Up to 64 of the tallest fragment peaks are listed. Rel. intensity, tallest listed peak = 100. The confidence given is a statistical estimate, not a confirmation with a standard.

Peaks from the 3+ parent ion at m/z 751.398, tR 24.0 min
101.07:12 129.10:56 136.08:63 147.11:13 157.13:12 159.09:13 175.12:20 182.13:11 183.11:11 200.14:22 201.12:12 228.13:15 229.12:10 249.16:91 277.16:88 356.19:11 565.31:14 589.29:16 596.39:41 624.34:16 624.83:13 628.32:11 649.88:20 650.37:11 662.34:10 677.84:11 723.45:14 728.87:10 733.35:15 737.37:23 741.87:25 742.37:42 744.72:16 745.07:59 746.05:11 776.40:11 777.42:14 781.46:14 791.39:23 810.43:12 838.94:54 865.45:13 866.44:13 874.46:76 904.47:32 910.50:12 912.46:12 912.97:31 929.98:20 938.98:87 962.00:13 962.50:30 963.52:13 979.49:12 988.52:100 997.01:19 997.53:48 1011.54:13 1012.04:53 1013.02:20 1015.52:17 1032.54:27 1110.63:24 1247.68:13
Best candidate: YLVEAGGSDLHLSEGQPPKVR (confidence 0.99)
PTMs: none | Molecular formula: C99H158N28O32 | Theoretical neutral mass: 2251.1597 Da | Share of listed intensity explained: 52% | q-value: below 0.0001 | Protein match: Twitching motility protein (Amuc_0166, B2ULW6) | Organism: Akkermansia muciniphila | Precursor neutral mass: 2251.172 Da
Fragment ions:
988.52 → y19++
249.16 → a2+
277.16 → b2+
938.98 → y18++
874.46 → y17++
136.08 → imm Y
838.94 → y16++
997.53 → y9+
596.39 → y5+
1110.63 → y10+
175.12 → y1+
929.98 → y18-H2O++
624.34 → y11++
781.46 → y7+
1247.68 → y11+
865.45 → y17-H2O++
979.49 → y19-H2O++
810.43 → y15++
201.12 → LS internal
910.50 → y8+
101.07 → imm Q
183.11 → LS-H2O internal
628.32 → b12++
229.12 → VE internal
Likely interfering peptide: ALNGLQLENGGTVSK, 2+, precursor 750.91. Ions: y1+ 147.11, b4+ 356.19, y8+ 791.39, y9+ 904.47, y10+ 1032.54

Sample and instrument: Derived from Akkermansia muciniphila ATCC BAA-835. Experimental condition: strain: MucT (ATCC BAA-835); material: cells; medium: basal medium; treatment: vehicle control; time: 21 h. Proteolysis: trypsin. Run on Orbitrap Exploris 480, fragmented with HCD.